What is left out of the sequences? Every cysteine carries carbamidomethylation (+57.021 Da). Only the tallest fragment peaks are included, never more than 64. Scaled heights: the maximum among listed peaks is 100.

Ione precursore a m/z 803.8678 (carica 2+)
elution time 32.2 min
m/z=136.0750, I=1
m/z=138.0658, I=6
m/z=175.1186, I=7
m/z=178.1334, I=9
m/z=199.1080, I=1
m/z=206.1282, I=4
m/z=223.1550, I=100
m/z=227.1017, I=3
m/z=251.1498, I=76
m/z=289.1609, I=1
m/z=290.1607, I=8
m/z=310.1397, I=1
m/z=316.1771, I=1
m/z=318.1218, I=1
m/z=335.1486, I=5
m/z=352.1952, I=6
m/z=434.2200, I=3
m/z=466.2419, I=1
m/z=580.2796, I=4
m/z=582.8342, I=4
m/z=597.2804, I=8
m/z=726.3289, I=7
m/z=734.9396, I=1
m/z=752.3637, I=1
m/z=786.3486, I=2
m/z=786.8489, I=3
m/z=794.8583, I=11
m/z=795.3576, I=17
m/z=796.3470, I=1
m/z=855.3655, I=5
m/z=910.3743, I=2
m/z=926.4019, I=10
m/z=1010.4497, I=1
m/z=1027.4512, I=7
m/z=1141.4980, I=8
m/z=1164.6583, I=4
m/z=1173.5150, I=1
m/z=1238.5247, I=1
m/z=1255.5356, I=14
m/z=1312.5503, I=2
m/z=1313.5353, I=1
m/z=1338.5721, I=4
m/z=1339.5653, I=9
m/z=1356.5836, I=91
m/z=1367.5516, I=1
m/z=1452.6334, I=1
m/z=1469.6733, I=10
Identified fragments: 136.0750 (Y immonium) | 175.1186 (y1) | 223.1550 (a2) | 251.1498 (b2) | 318.1218 (y2-NH3) | 335.1486 (y2) | 352.1952 (b3) | 434.2200 (y3) | 466.2419 (b4) | 580.2796 (b5) | 597.2804 (y4) | 726.3289 (y5) | 752.3637 (b7) | 794.8583 (prec-H2O^2) | 795.3576 (prec-NH3^2) | 855.3655 (y6) | 926.4019 (y7) | 1010.4497 (b9) | 1027.4512 (y8) | 1141.4980 (y9) | 1173.5150 (b10) | 1255.5356 (y10) | 1338.5721 (y11-H2O) | 1339.5653 (y11-NH3) | 1356.5836 (y11) | 1452.6334 (y12-NH3) | 1469.6733 (y12)
Match: HITNNTAEEYVCR
Reliability: 0.99
Formula: C66H103N21O24S; Precursor error: +0.3 ppm; Explained intensity: 88%

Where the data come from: The sample was prepared from Homo sapiens. The sample: strain: HCA2-hTert; material: primary fibroblasts; genotype: ATG5 knockout; treatment: heavy SILAC labeling (13C6 Arg, 13C6 Lys); time: 4 days of labeling; medium: SILAC MEM with 15% dialyzed FBS; setting: confluent quiescent culture; fraction: 2. The fragmentation method was HCD.